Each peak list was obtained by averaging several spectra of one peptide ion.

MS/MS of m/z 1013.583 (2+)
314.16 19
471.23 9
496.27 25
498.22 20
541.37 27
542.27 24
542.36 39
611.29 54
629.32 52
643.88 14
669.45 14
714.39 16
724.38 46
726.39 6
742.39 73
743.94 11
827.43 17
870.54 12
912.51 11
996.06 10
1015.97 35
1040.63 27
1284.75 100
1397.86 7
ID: ALELDSLPFGLSNKPAILK (confidence 99%)
Modifications: none; Theoretical neutral mass: 2025.1510 Da; Intensity explained: 76%; Bond coverage: 9 of 18
Annotated peaks: y5 (541.37), y6 (669.45), y8 (870.54), y10 (1040.63), y12 (1284.75), y13 (1397.86), b3 (314.16), b5 (542.27), b6 (629.32), b7 (742.39), b16^2 (827.43), y17-18^2 (912.51), b6-18 (611.29), b7-18 (724.38), a7 (714.39), LELD internal (471.23)

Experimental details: This one is from Zea mays. The technique used to fragment the peptides was CID.